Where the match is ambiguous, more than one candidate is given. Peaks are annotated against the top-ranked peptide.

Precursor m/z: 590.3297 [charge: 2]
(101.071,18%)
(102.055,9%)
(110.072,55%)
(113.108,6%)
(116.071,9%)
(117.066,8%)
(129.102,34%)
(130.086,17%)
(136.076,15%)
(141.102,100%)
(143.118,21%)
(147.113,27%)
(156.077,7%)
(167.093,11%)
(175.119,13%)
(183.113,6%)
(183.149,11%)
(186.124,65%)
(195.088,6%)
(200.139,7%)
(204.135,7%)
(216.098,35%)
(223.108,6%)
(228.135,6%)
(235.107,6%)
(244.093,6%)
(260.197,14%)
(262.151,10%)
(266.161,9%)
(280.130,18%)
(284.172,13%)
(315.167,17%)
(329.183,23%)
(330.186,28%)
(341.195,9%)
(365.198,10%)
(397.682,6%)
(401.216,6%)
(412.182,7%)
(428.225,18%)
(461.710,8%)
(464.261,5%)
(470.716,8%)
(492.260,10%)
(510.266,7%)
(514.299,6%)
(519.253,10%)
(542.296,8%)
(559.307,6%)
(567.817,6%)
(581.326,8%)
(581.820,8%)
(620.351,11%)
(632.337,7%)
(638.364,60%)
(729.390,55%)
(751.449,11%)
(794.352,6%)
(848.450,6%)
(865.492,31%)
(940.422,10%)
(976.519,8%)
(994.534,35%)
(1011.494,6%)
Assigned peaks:
147.113	y1 +K
284.172	y2 +H
341.195	y3 +G
428.225	y4 +S
638.364	y6 +PI
751.449	y7 +L
865.492	y8 +N
994.534	y9 +E
186.124	b1 +(+57.02)-K
315.167	b2 +E
542.296	b4 +NL
129.102	y1-H2O
130.086	y1-NH3
266.161	y2-H2O
262.151	y5-H2O 2+
620.351	y6-H2O
976.519	y9-H2O
412.182	b3-NH3
401.216	a3
514.299	a4
581.326	precursor-H2O 2+
581.820	precursor-NH3 2+
167.093	int GH-CO
195.088	int GH
200.139	int NL-CO
216.098	int EN-CO
228.135	int NL
244.093	int EN
492.260	int PISGH
102.055	E immonium
110.072	H immonium
Possible sequences:
* (+57.02)-KENLPISGHK (fairly confident, 85%)
Elemental formula: C51H86N16O16
Monoisotopic mass: 1178.6408 Da
From protein: Filaggrin (FLG, P20930)
Species: Homo sapiens
Precursor neutral mass: 1178.645 Da
Order not shown by the fragments: P5-I6

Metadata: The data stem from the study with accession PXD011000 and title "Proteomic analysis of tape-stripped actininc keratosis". The sample comes from Homo sapiens. Experimental condition: material: skin stratum corneum (tape strip); clinical group: actinic keratosis lesion. The proteins had been digested by trypsin. Data were collected with HCD fragmentation on Q Exactive.